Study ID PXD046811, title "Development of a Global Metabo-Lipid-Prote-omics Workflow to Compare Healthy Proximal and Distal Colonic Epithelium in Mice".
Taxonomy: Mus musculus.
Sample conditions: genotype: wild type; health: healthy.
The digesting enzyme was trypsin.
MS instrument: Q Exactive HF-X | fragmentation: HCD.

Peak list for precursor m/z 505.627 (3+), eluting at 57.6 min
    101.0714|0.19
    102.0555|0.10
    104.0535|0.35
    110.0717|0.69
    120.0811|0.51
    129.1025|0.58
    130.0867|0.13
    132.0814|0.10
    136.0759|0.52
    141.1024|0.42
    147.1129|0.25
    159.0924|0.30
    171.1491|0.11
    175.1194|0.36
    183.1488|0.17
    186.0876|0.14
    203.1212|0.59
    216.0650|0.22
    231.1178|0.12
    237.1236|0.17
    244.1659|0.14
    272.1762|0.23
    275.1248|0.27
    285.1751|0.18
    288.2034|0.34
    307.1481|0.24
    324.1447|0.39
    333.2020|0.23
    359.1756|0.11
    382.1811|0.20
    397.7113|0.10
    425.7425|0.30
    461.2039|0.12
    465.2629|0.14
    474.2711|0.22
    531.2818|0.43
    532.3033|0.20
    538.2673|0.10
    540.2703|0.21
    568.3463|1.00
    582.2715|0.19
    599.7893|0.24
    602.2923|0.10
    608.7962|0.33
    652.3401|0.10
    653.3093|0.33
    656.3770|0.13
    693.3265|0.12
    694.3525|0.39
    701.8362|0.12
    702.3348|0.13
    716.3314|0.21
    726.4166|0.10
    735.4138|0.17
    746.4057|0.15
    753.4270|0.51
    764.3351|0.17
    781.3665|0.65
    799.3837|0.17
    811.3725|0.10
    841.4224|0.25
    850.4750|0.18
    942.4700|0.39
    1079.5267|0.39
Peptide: KPSVGVPPPSPSLPR
P(correct): 0.99
Other contenders: nothing close
Elemental formula: C69H115N19O19
Backbone bonds with an ion: 7 of 14
From protein: NHS-like protein 3 (Nhsl3, A2A7S8)
Protein's organism: Mus musculus
Stretches of unproven order: K1-V6, P11-L13
Peak labels: 175.1194 is y1+ +R | 272.1762 is y2+ +P | 285.1751 is y5++ +PSL | 656.3770 is y6+ +S | 753.4270 is y7+ +P | 850.4750 is y8+ +P | 425.7425 is y8++ | 474.2711 is y9++ +P | 568.3463 is b6+ | 333.2020 is b7++ +P | 735.4138 is y7-H2O+ | 465.2629 is b10-NH3++